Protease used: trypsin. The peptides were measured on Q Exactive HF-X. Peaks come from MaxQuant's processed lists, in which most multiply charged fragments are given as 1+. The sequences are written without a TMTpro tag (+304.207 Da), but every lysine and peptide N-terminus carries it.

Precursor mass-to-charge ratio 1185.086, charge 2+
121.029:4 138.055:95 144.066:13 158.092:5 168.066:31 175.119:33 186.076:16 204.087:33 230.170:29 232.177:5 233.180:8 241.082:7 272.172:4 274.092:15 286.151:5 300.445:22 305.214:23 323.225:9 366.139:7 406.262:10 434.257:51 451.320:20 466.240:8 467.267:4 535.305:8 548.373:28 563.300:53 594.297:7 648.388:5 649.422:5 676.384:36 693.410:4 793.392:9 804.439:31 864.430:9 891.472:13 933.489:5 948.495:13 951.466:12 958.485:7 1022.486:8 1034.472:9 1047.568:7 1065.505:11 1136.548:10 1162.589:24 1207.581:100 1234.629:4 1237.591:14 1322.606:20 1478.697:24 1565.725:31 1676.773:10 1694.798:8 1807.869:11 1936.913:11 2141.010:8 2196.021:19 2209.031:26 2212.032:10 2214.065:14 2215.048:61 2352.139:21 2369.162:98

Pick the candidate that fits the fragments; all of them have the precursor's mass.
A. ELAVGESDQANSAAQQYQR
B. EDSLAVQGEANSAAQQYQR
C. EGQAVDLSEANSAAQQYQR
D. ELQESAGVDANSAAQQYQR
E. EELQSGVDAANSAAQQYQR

E, which is EELQSGVDAANSAAQQYQR. Matched b and y fragment ions: 9 for A, 11 for B, 9 for C, 14 for D and 20 for E.

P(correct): 0.99
Peak assignments:
- 175.119: y1 +R
- 466.240: y3 +YQ
- 594.297: y4 +Q
- 793.392: y6 +AQ
- 864.430: y7 +A
- 951.466: y8 +S
- 1065.505: y9 +N
- 1136.548: y10 +A
- 1207.581: y11 +A
- 1322.606: y12 +D
- 1478.697: y14 +GV
- 1565.725: y15 +S
- 434.257: b1 +E
- 563.300: b2 +E
- 676.384: b3 +L
- 804.439: b4 +Q
- 891.472: b5 +S
- 948.495: b6 +G
- 1047.568: b7 +V
- 1162.589: b8 +D
- 158.092: y1-NH3
- 286.151: y2-NH3
- 1676.773: y16-NH3
- 406.262: a1
- 535.305: a2
- 648.388: a3
- 2369.162: p
- 305.214: intact tag